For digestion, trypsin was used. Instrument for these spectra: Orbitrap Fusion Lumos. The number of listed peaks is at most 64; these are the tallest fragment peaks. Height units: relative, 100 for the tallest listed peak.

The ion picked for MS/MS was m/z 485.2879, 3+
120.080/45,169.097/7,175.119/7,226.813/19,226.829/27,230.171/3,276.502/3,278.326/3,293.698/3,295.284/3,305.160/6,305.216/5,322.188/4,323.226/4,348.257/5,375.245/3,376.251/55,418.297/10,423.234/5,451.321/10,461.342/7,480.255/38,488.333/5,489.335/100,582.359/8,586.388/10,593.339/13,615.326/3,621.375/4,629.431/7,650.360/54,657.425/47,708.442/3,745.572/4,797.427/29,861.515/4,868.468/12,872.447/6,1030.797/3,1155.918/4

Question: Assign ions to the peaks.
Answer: {"y1 +R": 175.119, "y2 +F": 322.188, "y3 +T": 423.234, "y4 +G": 480.255, "y5 +L": 593.339, "y6 +G": 650.360, "y7 +F": 797.427, "y8 +A": 868.468, "b1 +[TMTpro]-A": 376.251, "b2 +I": 489.335, "b3 +P": 586.388, "b4 +A": 657.425, "b6 +FG": 861.515, "y2-17": 305.160, "a1": 348.257, "a2": 461.342, "a4": 629.431, "internal PA": 169.097, "imm(F)": 120.080, "intact tag": 305.216}

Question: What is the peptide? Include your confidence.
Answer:
1) [TMTpro]-AIPAFGLGTFR (confident)

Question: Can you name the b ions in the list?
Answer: b1, b2, b3, b4 and b6.